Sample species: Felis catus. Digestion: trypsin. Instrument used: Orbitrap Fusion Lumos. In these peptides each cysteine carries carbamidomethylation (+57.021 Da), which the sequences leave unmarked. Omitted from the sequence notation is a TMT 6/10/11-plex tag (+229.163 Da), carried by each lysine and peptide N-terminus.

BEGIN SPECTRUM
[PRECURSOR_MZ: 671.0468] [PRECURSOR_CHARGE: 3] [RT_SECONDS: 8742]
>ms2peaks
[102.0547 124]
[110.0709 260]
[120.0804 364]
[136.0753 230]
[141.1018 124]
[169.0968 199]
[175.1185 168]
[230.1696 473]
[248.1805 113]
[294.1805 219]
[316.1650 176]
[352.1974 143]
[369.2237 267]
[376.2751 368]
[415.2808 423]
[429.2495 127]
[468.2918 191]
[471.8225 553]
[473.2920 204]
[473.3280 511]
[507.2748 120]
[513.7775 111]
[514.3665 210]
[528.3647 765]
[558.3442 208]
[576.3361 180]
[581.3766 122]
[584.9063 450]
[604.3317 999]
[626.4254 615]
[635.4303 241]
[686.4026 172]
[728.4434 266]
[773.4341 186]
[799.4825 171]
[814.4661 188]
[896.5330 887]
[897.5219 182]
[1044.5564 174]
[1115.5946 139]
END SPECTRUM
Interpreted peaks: 604.33 b4+ | 896.53 y8+ | 230.17 intact tag | 120.08 imm(F) | 369.22 y3+ | 728.44 y6+ | 294.18 internal-VPP | 473.29 b3+ | 468.29 y4+ | 814.47 b6+ | 576.34 a4+ | 316.17 internal-PAF | 1044.56 b8+ | 799.48 y7+ | 175.12 y1+ | 352.20 y3-NH3+ | 1115.59 b9+ | 429.25 internal-PAFI | 102.05 imm(E) | 581.38 y5+
Best hit: VGSMPLTEAPAFIVPPR, probability 0.99
PTMs: only the fixed ones | Calculated mass: 2010.1175 Da | Share of listed intensity explained: 48% | Bond coverage: 11 of 16 | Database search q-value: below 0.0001 | Protein's organism: Felis catus | Precursor neutral mass: 2010.119 Da